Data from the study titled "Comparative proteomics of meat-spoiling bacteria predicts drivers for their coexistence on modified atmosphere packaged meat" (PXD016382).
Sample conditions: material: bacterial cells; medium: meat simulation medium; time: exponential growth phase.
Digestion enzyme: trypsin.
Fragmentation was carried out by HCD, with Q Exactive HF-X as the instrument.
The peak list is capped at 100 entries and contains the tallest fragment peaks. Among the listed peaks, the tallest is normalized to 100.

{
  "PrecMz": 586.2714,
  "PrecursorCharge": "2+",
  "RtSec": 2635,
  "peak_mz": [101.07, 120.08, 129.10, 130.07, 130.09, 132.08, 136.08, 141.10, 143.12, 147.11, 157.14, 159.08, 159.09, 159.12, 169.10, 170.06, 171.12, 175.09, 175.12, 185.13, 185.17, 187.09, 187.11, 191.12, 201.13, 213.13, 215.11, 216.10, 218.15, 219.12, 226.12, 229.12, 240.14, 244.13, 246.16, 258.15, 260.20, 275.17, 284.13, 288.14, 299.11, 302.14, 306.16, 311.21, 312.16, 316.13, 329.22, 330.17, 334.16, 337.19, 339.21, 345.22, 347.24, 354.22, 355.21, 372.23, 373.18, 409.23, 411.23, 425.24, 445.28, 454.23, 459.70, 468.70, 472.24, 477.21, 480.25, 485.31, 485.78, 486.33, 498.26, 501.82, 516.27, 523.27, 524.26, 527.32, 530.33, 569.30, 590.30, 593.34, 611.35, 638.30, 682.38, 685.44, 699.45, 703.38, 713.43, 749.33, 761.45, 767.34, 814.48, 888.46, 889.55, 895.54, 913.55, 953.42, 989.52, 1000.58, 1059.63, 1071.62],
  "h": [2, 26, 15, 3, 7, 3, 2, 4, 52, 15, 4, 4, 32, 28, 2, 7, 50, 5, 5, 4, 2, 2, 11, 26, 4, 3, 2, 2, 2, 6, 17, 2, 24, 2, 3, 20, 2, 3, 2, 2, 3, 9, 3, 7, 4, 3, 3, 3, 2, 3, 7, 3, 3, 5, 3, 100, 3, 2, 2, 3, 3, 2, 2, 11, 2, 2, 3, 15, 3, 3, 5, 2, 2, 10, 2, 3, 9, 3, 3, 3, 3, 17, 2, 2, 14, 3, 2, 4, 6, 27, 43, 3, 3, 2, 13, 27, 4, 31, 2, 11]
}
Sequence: AFWEDNYAR, probability 99%
Formula: C54H70N14O16; Intensity explained: 23%; Bonds covered: 7 of 8; Observed mass: 1170.528 Da; Residues whose order the peaks leave open: A1-F2
Assignments: 175.12 = y1 +R, 246.16 = y2 +A, 409.23 = y3 +Y, 523.27 = y4 +N, 638.30 = y5 +D, 767.34 = y6 +E, 953.42 = y7 +W, 477.21 = y7++, 219.12 = b2 +AF, 749.33 = y6-H2O, 468.70 = y7-NH3++, 191.12 = a2, 120.08 = Imm-F, 136.08 = Imm-Y, 159.09 = Imm-W
Likely interfering peptide: VASVDLTLPQK (2+, m/z 585.85): 147.11 = y1, 171.12 = b2, 258.15 = b3, 275.17 = y2, 372.23 = y3, 472.24 = b5, 485.31 = y4, 699.45 = y6, 814.48 = y7, 913.55 = y8, 1000.58 = y9, 1071.62 = y10